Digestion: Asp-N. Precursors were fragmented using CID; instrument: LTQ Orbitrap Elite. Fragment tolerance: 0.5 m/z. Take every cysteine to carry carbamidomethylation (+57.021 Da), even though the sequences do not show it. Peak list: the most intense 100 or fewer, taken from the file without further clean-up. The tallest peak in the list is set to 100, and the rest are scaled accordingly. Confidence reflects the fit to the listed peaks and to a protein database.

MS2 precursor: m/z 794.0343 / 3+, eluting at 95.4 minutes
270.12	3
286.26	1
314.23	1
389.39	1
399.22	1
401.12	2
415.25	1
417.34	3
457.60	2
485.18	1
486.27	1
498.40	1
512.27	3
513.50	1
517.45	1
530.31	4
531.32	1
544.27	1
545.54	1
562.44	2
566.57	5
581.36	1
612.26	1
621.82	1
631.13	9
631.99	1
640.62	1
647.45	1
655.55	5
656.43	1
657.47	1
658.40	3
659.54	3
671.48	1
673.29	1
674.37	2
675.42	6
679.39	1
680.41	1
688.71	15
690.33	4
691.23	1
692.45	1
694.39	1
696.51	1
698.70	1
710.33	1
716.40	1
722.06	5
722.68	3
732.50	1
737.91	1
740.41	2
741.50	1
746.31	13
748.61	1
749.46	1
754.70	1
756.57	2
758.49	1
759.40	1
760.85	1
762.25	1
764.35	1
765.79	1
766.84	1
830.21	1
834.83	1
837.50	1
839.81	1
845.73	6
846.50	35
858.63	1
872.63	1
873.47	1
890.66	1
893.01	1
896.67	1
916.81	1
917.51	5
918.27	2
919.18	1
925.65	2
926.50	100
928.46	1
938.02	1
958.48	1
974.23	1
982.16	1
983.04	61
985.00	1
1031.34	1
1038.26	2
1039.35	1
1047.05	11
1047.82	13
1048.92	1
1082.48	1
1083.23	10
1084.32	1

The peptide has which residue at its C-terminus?
G (glycine).

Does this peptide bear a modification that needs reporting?
No modifications to list.

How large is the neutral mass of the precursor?
Computed: 2379.081 Da. Method: (m/z − 1.00728) × 3.

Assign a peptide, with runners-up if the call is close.
DTAELCISDDEFALPRREWG, almost certain

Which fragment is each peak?
270.12 is b3-H2O | 417.34 is b4 | 512.27 is b5-H2O | 566.57 is y9 2+ | 631.13 is y10 2+ | 655.55 is y16 3+ | 688.71 is y11 2+ | 690.33 is b6 | 691.23 is b6 iso1 | 746.31 is y12 2+ | 1038.26 is y17-H2O 2+ | 1047.05 is y17 2+